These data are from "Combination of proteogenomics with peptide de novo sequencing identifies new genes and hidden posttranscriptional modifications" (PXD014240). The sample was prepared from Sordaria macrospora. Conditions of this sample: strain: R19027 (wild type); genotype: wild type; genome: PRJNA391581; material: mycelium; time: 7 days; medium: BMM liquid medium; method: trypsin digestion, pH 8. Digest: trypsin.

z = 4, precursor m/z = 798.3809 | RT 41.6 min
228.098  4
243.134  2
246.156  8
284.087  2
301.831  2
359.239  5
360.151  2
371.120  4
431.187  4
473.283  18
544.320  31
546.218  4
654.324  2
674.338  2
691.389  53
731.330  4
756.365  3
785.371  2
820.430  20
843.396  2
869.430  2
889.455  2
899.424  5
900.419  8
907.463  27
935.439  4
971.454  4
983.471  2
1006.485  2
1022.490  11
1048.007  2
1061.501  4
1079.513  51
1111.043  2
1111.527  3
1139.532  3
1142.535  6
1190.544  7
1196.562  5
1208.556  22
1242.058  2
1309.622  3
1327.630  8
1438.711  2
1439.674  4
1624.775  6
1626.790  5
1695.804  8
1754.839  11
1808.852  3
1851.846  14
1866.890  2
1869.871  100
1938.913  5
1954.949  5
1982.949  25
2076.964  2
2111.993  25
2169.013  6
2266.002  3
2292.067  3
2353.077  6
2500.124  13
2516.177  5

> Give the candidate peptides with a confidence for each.
SSANADKGPAAGSGRPTTQDLEGDSEFANLAR
Confidence: very strong, 99%

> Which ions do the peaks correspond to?
1869.871 -> b20; 691.389 -> y6; 1079.513 -> y10; 544.320 -> y5; 907.463 -> y8; 2111.993 -> b22; 1982.949 -> b21; 1208.556 -> y11; 820.430 -> y7; 473.283 -> y4; 1851.846 -> b20-H2O; 2500.124 -> b26; 1022.490 -> y9; 1754.839 -> b19; 1327.630 -> b15; 246.156 -> y2; 1190.544 -> y11-H2O; 1142.535 -> b24(2+); 2353.077 -> b25-H2O; 2169.013 -> b23; 359.239 -> y3; 1626.790 -> b18; 1954.949 -> a21; 899.424 -> b10; 1061.501 -> y10-H2O; 228.098 -> b3-H2O; 731.330 -> b8; 431.187 -> b5; 546.218 -> b6; 935.439 -> b20(2+); 2292.067 -> y22; 1309.622 -> b15-H2O; 889.455 -> y8-H2O; 1242.058 -> b26-NH3(2+); 243.134 -> int(LE); 983.471 -> b21-NH3(2+); 360.151 -> b4

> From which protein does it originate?
Pre-mRNA-splicing factor (SMACR_02141, A0A8S8ZTB4), residues 9 to 40.

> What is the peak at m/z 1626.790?
Identity of m/z 1626.790: b18 - the first 18 residues (SSANADKGPAAGSGRPTT), charge 1+.

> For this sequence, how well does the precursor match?
Compared with the calculated m/z (798.3803), the error amounts to +0.7 ppm.

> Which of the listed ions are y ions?
y2, y3, y4, y5, y6, y7, y8, y9, y10, y11 and y22.